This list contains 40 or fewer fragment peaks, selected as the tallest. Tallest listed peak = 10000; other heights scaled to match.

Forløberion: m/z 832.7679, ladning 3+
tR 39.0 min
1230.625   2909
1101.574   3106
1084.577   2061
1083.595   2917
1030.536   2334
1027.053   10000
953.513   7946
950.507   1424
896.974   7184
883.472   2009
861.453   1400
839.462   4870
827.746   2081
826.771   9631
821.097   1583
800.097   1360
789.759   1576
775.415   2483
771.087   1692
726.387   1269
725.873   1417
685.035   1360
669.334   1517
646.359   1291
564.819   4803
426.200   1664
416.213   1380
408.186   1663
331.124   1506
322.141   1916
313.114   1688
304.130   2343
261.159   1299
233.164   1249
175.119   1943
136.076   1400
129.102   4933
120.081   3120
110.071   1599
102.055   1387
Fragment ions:
y17++: 1027.05
precursor-H2O+++: 826.77
y16++: 953.51
y15++: 896.97
y14++: 839.46
Imm-F: 120.08
y18++: 1083.60
y13++: 775.42
y1: 175.12
b4-H2O: 313.11
b5-H2O: 426.20
y21+++: 789.76
y11++: 669.33
b4: 331.12
y12++: 725.87
a1: 102.06
int LF: 261.16
int LF-CO: 233.16
What it could be:
1) EGGSLFIDKVILFRDGQEVMSR [probable]
PTMs: none | Precursor mass error: -0.9 ppm | Intensity explained: 58% | Bond coverage: 10 of 21 | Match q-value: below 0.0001 | Source protein: non-specific serine/threonine protein kinase (Amuc_1421, B2UKX1) | Residues: 788-809 | Organism: Akkermansia muciniphila | Precursor neutral mass: 2495.282 Da

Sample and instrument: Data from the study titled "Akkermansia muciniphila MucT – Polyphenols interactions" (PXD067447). The sample was obtained from Akkermansia muciniphila ATCC BAA-835. The sample: strain: MucT (ATCC BAA-835); material: cells; medium: basal medium; treatment: vehicle control; time: 12 h. Cleavage enzyme: trypsin. The fragmentation method was HCD, and the measurements were made on Orbitrap Exploris 480.